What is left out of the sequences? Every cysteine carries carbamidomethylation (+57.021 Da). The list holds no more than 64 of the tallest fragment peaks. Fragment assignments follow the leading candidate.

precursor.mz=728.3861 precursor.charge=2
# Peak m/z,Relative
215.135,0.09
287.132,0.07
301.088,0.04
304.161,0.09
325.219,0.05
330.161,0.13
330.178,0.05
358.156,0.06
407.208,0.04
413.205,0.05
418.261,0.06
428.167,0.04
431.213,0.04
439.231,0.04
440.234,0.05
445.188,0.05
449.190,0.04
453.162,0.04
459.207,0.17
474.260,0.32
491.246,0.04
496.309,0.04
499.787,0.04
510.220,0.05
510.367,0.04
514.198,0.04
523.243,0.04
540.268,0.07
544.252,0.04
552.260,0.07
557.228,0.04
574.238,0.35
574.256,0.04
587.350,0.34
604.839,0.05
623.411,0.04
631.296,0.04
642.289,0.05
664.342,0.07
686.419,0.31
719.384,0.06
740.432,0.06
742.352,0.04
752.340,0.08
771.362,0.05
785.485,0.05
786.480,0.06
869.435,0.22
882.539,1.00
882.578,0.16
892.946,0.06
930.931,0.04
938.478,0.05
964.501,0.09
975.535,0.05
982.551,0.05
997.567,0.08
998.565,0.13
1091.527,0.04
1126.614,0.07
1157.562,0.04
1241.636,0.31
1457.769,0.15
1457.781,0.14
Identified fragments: 882.54: y8 | 574.24: b5 | 587.35: y5 | 474.26: y4 | 686.42: y6 | 1241.64: y11 | 869.44: b8 | 459.21: b4 | 330.16: b3 | 304.16: y2 | 964.50: b9-H2O | 215.14: b2 | 752.34: b7-H2O | 997.57: y9 | 1126.61: y10 | 287.13: y2-NH3 | 719.38: p-H2O^2 | 785.49: y7 | 431.21: a4
Peptide call: TLDEDPVVLGLRE
P(correct): 0.99
Mods: none | Molecular formula: C63H106N16O23 | Precursor error: -2.8 ppm | Matched intensity: 61% | Measured neutral mass: 1454.758 Da | Specificity: one end was not made by the enzyme | Stretches of unproven order: T1-L2, G10-L11, R12-E13

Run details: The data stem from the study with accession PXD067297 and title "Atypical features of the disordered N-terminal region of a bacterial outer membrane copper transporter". The material is from Caulobacter vibrioides NA1000. Recorded for this sample: strain: NA1000; medium: PYE. Digest: trypsin. Instrument for these spectra: timsTOF Pro.